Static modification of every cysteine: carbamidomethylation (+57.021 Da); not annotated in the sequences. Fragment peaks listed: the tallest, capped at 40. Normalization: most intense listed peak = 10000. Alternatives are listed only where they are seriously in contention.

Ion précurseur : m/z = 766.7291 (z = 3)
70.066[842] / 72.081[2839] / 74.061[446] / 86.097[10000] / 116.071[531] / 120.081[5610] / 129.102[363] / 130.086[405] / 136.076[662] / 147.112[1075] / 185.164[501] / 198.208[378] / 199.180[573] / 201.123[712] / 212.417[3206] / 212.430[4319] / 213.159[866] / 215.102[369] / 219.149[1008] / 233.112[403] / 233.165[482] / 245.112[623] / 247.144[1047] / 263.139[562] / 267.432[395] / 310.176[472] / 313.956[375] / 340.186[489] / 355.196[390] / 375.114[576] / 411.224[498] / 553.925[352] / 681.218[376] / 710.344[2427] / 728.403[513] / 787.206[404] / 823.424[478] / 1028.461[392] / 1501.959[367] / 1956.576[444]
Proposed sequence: LVLCELIDSGDLFLGQNTYK
Probability correct: 0.90
Other candidates: none
Formula: C103H164N24O33S; Calculated mass: 2297.1613 Da; Precursor error: +1.8 ppm; Matched intensity: 60%; Backbone bonds with an ion: 8 of 19; Precursor neutral mass: 2297.165 Da; Residues whose order the peaks leave open: L1-V2, L3-L6, I7-F13, G15-Q16
Matched peaks: 147.112 -> y1 +K; 74.061 -> y1^2; 310.176 -> y2 +Y; 411.224 -> y3 +T; 263.139 -> y4^2 +N; 710.344 -> y6 +GQ; 823.424 -> y7 +L; 213.159 -> b2 +LV; 728.403 -> b6; 129.102 -> y1-H2O; 130.086 -> y1-NH3; 185.164 -> a2; 375.114 -> int. DSGD; 72.081 -> imm. V; 86.097 -> imm. L/I; 120.081 -> imm. F; 136.076 -> imm. Y

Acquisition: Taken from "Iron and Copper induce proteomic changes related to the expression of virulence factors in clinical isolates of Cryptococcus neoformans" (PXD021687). Species of origin: Cryptococcus neoformans VNI. Conditions of this sample: strain: clinical isolate 2807 (VNI); material: cytoplasmic protein extract of yeast cells; medium: minimal medium. Protease: trypsin. The mass spectrometer was Q Exactive HF.